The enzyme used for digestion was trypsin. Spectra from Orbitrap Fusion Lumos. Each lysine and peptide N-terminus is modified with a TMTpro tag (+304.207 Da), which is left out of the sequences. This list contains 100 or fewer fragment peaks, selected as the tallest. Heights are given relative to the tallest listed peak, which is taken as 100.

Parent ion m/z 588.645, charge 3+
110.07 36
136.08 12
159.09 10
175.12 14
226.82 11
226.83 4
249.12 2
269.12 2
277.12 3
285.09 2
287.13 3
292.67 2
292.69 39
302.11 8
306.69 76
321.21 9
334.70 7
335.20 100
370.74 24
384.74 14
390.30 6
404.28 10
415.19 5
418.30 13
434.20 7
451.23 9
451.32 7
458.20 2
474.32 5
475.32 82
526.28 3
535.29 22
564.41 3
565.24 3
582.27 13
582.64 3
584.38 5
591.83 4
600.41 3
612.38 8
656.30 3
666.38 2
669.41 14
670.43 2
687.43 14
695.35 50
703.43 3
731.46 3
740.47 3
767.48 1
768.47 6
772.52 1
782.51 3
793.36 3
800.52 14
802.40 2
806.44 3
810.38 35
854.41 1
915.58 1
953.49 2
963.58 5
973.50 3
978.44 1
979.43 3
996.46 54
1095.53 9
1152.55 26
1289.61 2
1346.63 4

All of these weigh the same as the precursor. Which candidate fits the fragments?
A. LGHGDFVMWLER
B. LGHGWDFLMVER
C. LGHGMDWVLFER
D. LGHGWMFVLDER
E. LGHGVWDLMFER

E, sequence LGHGVWDLMFER. For the b and y ions, the match counts are 11 for A, 11 for B, 12 for C, 11 for D and 19 for E.

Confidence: 0.99
Ion assignments: 175.12 = y(1), 451.23 = y(3), 582.27 = y(4), 695.35 = y(5), 810.38 = y(6), 996.46 = y(7), 1095.53 = y(8), 1152.55 = y(9), 1289.61 = y(10), 1346.63 = y(11), 418.30 = b(1), 475.32 = b(2), 612.38 = b(3), 306.69 = b(3)²⁺, 335.20 = b(4)²⁺, 768.47 = b(5), 384.74 = b(5)²⁺, 535.29 = b(7)²⁺, 591.83 = b(8)²⁺, 287.13 = y(2)-NH3, 434.20 = y(3)-NH3, 565.24 = y(4)-NH3, 978.44 = y(7)-H2O, 979.43 = y(7)-NH3, 526.28 = b(7)-H2O²⁺, 390.30 = a(1), 584.38 = a(3), 740.47 = a(5), 582.64 = p-H2O³⁺, 249.12 = FE-CO internal, 277.12 = FE internal, 302.11 = WD internal, 415.19 = WDL internal, 458.20 = GVWD internal, 110.07 = H immonium, 159.09 = W immonium